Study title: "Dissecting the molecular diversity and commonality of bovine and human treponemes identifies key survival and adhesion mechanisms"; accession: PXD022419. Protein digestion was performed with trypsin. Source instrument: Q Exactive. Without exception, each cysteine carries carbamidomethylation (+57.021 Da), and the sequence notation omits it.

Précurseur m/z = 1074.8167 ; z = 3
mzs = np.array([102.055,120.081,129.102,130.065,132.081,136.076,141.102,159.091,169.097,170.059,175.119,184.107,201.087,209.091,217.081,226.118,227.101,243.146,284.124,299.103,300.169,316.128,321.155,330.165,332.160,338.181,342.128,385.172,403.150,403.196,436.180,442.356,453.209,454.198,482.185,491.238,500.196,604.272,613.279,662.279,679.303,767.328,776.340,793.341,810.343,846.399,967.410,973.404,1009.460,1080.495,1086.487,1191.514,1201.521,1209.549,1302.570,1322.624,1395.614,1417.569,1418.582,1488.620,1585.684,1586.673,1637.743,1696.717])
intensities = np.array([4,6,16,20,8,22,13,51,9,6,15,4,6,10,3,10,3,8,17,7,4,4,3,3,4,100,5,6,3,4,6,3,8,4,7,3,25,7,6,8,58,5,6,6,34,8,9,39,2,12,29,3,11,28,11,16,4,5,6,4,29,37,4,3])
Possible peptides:
- NKPSFASNYAEIWEPADTDLYMPEDYR, 99%
Elemental formula: C145H204N34O48S; Monoisotopic mass: 3221.4288 Da; Intensity explained: 83%; Protein match: Major surface protein (HMPREF9195_00983, A0AA87NTL4); Observed mass: 3221.428 Da; Order taken from the database: N1-K2, P3-N8, W13-E14, P23-E24
Fragment ions: {"y2": 338.181, "y5": 679.303, "W immonium": 159.091, "y7": 973.404, "y6": 810.343, "y8": 1086.487, "y13": 1585.684, "b11": 1209.549, "internal-PADTD": 500.196, "Y immonium": 136.076, "internal-PAD": 284.124, "b12": 1322.624, "y1": 175.119, "internal-PA-CO": 141.102, "b10": 1080.495, "y10": 1302.570, "y9": 1201.521, "internal-EP-H2O": 209.091, "b2-NH3": 226.118, "internal-PA": 169.097, "y3": 453.209, "b8": 846.399, "y5-NH3": 662.279, "b2": 243.146, "internal-PSFASN": 604.272, "y13++": 793.341, "internal-PADT": 385.172, "y3-NH3": 436.180, "internal-PADTDL": 613.279, "internal-AE": 201.087, "F immonium": 120.081, "y11 isotope": 1418.582, "internal-PED": 342.128, "y11": 1417.569, "internal-WE": 316.128, "b14": 1637.743, "internal-PSF": 332.160, "y12": 1488.620, "E immonium": 102.055, "internal-IW": 300.169, "internal-PSFA": 403.196, "y14-H2O": 1696.717, "internal-TDL": 330.165, "internal-EP": 227.101, "internal-DT": 217.081, "y2-NH3": 321.155, "b9": 1009.460}